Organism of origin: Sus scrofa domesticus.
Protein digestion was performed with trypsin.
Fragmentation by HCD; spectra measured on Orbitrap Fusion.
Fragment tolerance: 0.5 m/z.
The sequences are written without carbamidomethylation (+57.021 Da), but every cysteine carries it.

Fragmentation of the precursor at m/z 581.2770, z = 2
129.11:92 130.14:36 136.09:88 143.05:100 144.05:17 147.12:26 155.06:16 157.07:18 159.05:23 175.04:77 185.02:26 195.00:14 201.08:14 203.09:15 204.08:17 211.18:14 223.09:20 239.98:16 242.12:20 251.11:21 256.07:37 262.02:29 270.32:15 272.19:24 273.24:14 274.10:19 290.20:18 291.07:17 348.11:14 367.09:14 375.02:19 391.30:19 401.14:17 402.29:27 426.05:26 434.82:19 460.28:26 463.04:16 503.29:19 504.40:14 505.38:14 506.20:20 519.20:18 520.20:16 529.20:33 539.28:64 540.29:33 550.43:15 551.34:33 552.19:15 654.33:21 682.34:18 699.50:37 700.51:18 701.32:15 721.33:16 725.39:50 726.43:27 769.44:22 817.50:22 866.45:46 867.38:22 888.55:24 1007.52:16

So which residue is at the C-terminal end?
The residue is arginine (R).

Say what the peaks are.
136.09: Y immonium | 157.07: y1-H2O | 159.05: W immonium | 175.04: y1 or a2 | 185.02: b2-H2O | 203.09: b2 | 256.07: b3-H2O or y2-H2O | 270.32: y4++ | 274.10: b3 or y2 | 402.29: y3 | 539.28: y4 | 725.39: y5 | 726.43: y5 13C | 888.55: y6

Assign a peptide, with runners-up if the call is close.
- DSAYWHQVR, secure, 99%

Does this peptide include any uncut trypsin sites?
Missed cleavages: none.

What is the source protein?
Phospholipase B-like (A0A8D1YKH7), residues 175 to 183 (shared; other genes: 2).